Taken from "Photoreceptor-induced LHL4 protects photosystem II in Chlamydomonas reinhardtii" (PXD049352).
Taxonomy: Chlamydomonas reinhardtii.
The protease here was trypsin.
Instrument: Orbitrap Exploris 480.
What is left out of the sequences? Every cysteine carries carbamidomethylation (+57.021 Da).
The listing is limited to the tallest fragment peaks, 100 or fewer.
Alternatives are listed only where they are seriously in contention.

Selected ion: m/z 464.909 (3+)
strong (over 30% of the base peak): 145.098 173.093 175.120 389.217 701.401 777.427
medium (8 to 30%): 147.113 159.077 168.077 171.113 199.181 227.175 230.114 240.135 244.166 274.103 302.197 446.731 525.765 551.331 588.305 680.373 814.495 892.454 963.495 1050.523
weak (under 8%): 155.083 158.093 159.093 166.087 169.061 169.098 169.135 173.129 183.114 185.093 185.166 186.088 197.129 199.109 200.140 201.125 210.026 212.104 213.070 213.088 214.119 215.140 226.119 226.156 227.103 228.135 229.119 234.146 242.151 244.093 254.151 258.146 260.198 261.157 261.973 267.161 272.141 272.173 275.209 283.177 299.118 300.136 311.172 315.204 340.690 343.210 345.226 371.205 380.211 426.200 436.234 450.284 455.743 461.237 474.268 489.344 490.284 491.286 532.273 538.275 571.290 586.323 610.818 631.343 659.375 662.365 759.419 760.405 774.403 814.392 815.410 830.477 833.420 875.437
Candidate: TAGLSADPETFKR
Confidence: 99%
Calculated monoisotopic mass: 1391.7045 Da; Bonds covered: 10 of 12; Peptide ends: one end was not made by the enzyme
Assignments:
  777.427 y6
  145.098 a2
  389.217 y6²⁺
  173.093 b2
  175.120 y1
  1050.523 y9
  551.331 y4
  230.114 b3
  892.454 y7
  159.077 SA internal
  680.373 y5
  171.113 GL internal
  274.103 SAD internal
  963.495 y8
  525.765 y9²⁺
  240.135 GLS-H2O internal
  446.731 y7²⁺
  258.146 GLS internal
  227.103 PE internal
  610.818 y11²⁺
  450.284 y3
  380.211 y6-H2O²⁺
  158.093 y1-NH3
  267.161 y4-H2O²⁺
  155.083 b2-H2O
  199.109 PE-CO internal
  201.125 LS internal
  760.405 y6-NH3
  183.114 LS-H2O internal
  185.093 DP-CO internal
  759.419 y6-H2O
  212.104 b3-H2O
  242.151 AGL internal
  213.088 DP internal
  173.129 LS-CO internal
  662.365 y5-H2O
  340.690 y5²⁺